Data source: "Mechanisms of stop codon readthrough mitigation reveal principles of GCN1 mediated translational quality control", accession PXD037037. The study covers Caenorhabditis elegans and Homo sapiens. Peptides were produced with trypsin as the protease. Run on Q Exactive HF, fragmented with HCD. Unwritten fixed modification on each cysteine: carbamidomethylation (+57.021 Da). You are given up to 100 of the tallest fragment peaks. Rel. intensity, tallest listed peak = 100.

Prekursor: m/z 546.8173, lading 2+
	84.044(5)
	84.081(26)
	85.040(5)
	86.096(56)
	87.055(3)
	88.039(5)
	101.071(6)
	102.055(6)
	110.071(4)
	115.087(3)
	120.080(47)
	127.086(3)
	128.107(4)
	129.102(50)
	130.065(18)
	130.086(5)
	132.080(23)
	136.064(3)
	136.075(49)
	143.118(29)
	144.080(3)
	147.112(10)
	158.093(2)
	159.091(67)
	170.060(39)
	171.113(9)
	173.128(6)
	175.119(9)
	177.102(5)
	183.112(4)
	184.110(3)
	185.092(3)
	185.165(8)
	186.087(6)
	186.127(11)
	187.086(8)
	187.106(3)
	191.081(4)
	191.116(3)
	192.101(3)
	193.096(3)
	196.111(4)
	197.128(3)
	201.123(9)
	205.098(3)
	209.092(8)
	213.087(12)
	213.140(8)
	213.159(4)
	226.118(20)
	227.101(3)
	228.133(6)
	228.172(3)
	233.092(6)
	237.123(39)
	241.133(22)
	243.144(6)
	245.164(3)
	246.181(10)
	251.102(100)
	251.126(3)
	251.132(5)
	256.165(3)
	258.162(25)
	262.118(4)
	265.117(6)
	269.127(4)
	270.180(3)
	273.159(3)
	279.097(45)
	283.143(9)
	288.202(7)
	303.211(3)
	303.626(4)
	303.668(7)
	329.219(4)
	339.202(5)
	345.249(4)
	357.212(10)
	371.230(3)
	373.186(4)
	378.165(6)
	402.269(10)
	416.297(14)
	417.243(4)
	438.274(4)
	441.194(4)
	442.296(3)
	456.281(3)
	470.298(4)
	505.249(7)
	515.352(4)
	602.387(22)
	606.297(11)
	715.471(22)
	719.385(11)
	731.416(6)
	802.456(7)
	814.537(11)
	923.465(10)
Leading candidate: DYVISLGVVK, probability 99%
Mods: none; Theoretical neutral mass: 1091.6227 Da; Precursor mass error: -2.4 ppm; Backbone bonds with an ion: 8 of 9; Residues the ladder does not order: D1-Y2
Assignments: 147.11 -> y1, 246.18 -> y2, 345.25 -> y3, 402.27 -> y4, 515.35 -> y5, 602.39 -> y6, 715.47 -> y7, 814.54 -> y8, 279.10 -> b2, 378.17 -> b3, 129.10 -> y1-H2O, 130.09 -> y1-NH3, 228.17 -> y2-H2O, 88.04 -> a1, 251.10 -> a2, 256.17 -> int(GVV), 270.18 -> int(LGV), 357.21 -> int(SLGV), 371.23 -> int(ISLG), 84.08 -> imm. K-NH3, 86.10 -> imm. L/I, 136.08 -> imm. Y